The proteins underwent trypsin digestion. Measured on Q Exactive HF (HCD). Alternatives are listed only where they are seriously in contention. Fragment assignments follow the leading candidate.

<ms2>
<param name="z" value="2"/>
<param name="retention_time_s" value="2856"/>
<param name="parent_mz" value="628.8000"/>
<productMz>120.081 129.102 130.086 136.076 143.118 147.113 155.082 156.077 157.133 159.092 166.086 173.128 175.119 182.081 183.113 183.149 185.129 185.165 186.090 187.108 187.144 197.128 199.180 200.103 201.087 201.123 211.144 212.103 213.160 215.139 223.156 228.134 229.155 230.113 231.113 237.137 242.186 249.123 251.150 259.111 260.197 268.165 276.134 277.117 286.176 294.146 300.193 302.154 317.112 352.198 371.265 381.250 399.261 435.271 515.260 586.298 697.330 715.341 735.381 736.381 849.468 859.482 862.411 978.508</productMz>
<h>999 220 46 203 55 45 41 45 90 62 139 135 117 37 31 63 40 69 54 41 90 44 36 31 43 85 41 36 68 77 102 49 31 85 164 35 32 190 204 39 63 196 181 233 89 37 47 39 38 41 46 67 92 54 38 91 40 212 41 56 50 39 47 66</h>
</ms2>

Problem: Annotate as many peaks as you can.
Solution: Imm-F (120.081), Imm-Y (136.076), y(1) (166.086), int. LT-CO (187.144), int. LT-H2O (197.128), int. AE (201.087), int. TQ-H2O (212.103), int. LT (215.139), a(2) (223.156), int. TQ (230.113), int. FT-H2O (231.113), int. FT (249.123), b(2) (251.150), y(2)-H2O (276.134), y(2)-NH3 (277.117), y(2) (294.146), b(3) (352.198), b(4) (515.260), b(5) (586.298), b(6)-H2O (697.330), b(6) (715.341), b(7) (862.411)

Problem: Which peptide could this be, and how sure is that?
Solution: HLTYAEFTQF
Assignment confidence: confident